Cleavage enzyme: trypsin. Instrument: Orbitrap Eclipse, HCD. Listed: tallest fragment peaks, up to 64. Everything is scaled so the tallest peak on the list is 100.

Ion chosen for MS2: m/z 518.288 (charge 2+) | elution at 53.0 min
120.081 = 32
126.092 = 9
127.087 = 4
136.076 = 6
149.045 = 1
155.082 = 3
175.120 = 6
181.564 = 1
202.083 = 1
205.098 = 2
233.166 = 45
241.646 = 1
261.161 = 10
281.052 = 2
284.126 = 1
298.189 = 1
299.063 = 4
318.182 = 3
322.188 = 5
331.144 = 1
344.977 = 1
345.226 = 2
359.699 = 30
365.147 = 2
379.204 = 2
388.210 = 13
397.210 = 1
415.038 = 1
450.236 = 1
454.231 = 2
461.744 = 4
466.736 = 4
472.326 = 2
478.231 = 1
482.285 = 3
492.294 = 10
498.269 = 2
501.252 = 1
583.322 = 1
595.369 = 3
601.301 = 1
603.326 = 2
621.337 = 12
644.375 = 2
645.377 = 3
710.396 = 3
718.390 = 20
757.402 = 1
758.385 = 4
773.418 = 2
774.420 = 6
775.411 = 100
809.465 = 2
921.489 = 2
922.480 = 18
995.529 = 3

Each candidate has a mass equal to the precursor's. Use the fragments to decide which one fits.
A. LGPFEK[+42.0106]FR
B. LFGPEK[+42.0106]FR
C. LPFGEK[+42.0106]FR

B, that is, LFGPEK[+42.0106]FR.

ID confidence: 0.99
Marked peaks:
775.411,y6
233.166,a2
120.081,immonium F
359.699,y5++
718.390,y5
922.480,y7
388.210,y6++
621.337,y4
492.294,y3
261.161,b2
126.092,immonium K(ac)-NH3
175.120,y1
322.188,y2
758.385,y6-NH3
461.744,y7++
127.087,int. GP-CO
318.182,b3
155.082,int. GP
603.326,y4-H2O
454.231,int. GPEK[+42.0106]
379.204,y6-H2O++
205.098,int. FG
284.126,int. GPE
757.402,y6-H2O
397.210,int. PEK[+42.0106]